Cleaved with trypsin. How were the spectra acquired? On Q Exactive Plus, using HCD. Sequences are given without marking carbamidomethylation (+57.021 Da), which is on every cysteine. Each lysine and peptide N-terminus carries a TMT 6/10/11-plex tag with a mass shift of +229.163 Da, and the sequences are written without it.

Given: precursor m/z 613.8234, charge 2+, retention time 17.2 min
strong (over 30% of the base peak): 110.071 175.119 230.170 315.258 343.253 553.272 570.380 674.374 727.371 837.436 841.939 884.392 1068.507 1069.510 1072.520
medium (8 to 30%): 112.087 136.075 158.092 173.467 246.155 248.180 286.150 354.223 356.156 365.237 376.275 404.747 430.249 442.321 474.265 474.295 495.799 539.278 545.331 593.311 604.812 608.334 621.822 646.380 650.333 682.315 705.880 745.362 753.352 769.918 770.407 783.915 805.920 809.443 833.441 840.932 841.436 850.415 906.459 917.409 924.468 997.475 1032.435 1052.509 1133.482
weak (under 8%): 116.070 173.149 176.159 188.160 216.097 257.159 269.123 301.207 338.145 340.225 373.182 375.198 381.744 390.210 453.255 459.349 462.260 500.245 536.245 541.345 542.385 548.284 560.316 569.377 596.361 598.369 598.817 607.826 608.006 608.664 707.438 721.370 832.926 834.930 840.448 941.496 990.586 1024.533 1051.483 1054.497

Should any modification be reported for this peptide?
No, none to report.

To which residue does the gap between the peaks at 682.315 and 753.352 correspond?
A residue mass of 71.037, that of alanine (A), matches the observed gap of 71.037.

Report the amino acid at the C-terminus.
The residue is arginine (R).

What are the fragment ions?
175.119 y1 +R
390.210 y3 +SQ
553.272 y4 +Y
682.315 y5 +E
753.352 y6 +A
884.392 y7 +M
343.253 b1 +L
474.295 b2 +M
545.331 b3 +A
674.374 b4 +E
837.436 b5 +Y
924.468 b6 +S
158.092 y1-17
286.150 y2-17
373.182 y3-17
536.245 y4-17
906.459 b6-18
315.258 a1
646.380 a4
809.443 a5
604.812 p-18^2
112.087 R-17 immonium
136.075 Y immonium
230.170 tag ion

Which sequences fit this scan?
LMAEYSQR 99%

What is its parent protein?
Synaptobrevin homolog YKT6 (CTHT_0032860, G0S5G3, Chaetomium thermophilum), residues 137 to 144.

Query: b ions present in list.
b1, b2, b3, b4, b5 and b6.

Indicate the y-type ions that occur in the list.
y1, y3, y4, y5, y6 and y7.

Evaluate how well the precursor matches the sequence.
Calculation gives m/z 613.8237, hence an error of -0.4 ppm.